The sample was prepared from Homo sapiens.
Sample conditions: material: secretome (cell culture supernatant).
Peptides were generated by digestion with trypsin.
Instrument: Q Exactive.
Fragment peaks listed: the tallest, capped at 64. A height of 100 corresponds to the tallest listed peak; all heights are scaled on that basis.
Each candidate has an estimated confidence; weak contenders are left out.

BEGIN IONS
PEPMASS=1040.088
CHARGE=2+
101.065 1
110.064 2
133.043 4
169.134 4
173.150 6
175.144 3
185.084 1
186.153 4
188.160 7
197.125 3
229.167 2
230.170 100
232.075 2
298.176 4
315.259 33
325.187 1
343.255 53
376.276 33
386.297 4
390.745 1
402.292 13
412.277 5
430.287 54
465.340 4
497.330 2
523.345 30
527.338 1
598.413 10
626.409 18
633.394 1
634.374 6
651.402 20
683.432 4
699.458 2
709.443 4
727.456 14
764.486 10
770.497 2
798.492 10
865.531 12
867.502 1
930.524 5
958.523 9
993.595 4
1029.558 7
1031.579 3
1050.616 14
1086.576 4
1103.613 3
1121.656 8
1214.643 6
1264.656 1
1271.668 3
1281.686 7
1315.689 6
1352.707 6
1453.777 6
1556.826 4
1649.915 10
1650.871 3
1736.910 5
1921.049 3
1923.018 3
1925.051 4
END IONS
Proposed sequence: [+229.1629]-LSPVTAC[+57.0215]AGQTLQFK[+229.1629]
Certainty: 99%
Modifications: a TMT 6/10/11-plex tag on the N-terminus, carbamidomethylation on C7 and a TMT 6/10/11-plex tag on K15; Formula: C87[13C]8H157N21[15N]2O26S; Calculated mass: 2078.1600 Da; Intensity explained: 87%; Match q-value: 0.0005; Source protein: NHL repeat-containing protein 2 (NHLRC2, Q8NBF2); Species: Homo sapiens; Precursor neutral mass: 2078.161 Da; Residues the ladder does not order: none
Peak identities: {"133.043": "immonium C(cam)", "230.170": "cleaved tag", "232.075": "internal AC[+57.0215]", "298.176": "internal PVT", "315.259": "a1", "343.255": "b1", "376.276": "y1", "402.292": "a2", "412.277": "b2-H2O", "430.287": "b2", "523.345": "y2", "527.338": "b3", "598.413": "a4", "626.409": "b4", "633.394": "y3-H2O", "634.374": "y3-NH3", "651.402": "y3", "699.458": "a5", "709.443": "b5-H2O", "727.456": "b5", "764.486": "y4", "770.497": "a6", "798.492": "b6", "865.531": "y5", "930.524": "a7", "958.523": "b7", "993.595": "y6", "1029.558": "b8", "1031.579": "parent-NH3 2+", "1050.616": "y7", "1086.576": "b9", "1121.656": "y8", "1214.643": "b10", "1264.656": "y9-NH3", "1281.686": "y9", "1315.689": "b11", "1352.707": "y10", "1453.777": "y11", "1556.826": "b13", "1736.910": "y14"}